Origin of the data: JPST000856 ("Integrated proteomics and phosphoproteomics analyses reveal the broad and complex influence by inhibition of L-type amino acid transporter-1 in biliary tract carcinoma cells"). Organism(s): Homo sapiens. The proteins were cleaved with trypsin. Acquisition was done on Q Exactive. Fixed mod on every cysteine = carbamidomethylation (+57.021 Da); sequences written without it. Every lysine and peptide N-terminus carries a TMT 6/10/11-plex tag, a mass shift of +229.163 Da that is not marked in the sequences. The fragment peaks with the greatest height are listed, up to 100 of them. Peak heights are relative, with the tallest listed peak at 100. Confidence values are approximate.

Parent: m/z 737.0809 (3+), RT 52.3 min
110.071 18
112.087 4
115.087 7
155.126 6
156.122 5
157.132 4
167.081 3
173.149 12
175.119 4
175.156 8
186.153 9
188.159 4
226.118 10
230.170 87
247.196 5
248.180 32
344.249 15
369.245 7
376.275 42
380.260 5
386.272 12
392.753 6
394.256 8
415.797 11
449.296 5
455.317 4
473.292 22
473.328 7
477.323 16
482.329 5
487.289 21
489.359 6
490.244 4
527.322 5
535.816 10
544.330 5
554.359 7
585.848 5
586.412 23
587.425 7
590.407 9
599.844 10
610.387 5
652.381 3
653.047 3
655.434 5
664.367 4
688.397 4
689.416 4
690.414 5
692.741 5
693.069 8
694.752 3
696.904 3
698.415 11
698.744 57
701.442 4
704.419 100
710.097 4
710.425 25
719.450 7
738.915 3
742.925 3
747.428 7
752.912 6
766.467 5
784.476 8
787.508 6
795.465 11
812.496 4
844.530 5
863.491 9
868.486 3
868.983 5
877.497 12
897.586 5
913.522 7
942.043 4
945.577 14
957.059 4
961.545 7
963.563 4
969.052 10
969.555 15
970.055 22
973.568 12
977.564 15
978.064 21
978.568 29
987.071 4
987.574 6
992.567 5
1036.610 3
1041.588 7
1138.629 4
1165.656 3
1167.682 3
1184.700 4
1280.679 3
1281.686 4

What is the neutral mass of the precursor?
From (m/z − 1.00728) × 3 we get 2208.221 Da.

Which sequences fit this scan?
RLQGQLQGGS(+79.97)REITK
Probability: 0.99
Could also be: none found

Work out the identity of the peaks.
704.419 is precursor-H3PO4+++, 230.170 is cleaved tag, 376.275 is y(1), 477.323 is y(2), 386.272 is b(1), 795.465 is b(5)-NH3, 590.407 is y(3), 863.491 is y(14)-H3PO4++, 719.450 is y(4), 527.322 is b(7)++, 610.387 is b(3)-NH3, 868.983 is b(14)-H3PO4++ isotope, 482.329 is b(2)-NH3, 112.087 is immonium R-NH3, 701.442 is y(4)-H2O, 812.496 is b(5), 1036.610 is b(7)-NH3, 696.904 is b(11)-H3PO4++, 868.486 is b(14)-H3PO4++, 1167.682 is b(9), 742.925 is y(12)-H3PO4++

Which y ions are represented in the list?
y1, y2, y3 and y4.

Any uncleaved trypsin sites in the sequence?
2 skipped, after R1 and R11.

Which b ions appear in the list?
b1, b5, b7 and b9.

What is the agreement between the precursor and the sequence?
The calculated m/z is 737.0788, so the error is +2.9 ppm.